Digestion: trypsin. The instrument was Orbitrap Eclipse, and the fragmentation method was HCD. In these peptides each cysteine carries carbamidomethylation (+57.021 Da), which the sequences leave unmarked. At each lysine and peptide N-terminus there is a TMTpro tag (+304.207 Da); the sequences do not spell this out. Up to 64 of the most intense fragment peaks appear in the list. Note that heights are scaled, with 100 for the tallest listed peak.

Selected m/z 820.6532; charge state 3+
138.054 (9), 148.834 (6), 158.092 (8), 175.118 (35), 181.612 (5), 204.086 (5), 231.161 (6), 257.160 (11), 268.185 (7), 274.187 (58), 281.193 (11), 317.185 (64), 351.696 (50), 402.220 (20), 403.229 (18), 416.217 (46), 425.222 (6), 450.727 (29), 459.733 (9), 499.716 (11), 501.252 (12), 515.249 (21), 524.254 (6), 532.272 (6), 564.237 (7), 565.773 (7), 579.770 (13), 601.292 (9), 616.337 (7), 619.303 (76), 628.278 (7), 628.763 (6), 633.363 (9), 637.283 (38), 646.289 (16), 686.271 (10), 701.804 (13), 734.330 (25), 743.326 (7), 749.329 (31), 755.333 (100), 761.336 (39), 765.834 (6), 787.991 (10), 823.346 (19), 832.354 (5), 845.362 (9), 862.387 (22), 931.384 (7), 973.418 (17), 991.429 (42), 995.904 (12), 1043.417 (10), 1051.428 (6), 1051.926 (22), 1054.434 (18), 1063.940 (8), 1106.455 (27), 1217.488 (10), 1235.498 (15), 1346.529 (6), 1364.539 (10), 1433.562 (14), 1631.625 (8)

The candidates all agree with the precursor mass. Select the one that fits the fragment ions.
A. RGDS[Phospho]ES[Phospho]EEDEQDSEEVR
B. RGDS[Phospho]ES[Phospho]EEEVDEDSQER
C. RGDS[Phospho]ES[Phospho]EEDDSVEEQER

A - RGDS[Phospho]ES[Phospho]EEDEQDSEEVR. Matched fragment ions of the b and y series: 14 for A, 7 for B and 8 for C.

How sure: 0.99
Assignments:
| m/z | ion |
|---|---|
| 619.303 | y5 |
| 317.185 | b3(2+) |
| 274.187 | y2 |
| 351.696 | b4-H3PO4(2+) |
| 416.217 | b5-H3PO4(2+) |
| 991.429 | y8 |
| 175.118 | y1 |
| 1106.455 | y9 |
| 734.330 | y6 |
| 862.387 | y7 |
| 515.249 | y4-NH3 |
| 403.229 | y3 |
| 973.418 | y8-H2O |
| 1235.498 | y10 |
| 1433.562 | y12-H3PO4 |
| 499.716 | b6-H3PO4(2+) |
| 257.160 | y2-NH3 |
| 787.991 | parent-H3PO4(3+) |
| 1364.539 | y11 |
| 1217.488 | y10-H2O |
| 686.271 | b9-H3PO4(2+) |
| 601.292 | y5-H2O |
| 633.363 | b3 |
| 845.362 | y7-NH3 |
| 158.092 | y1-NH3 |
| 616.337 | b3-NH3 |
| 564.237 | b7-H3PO4(2+) |
| 1346.529 | y11-H2O |
| 231.161 | b1(2+) |
| 532.272 | y4 |
| 628.763 | b8-H3PO4(2+) |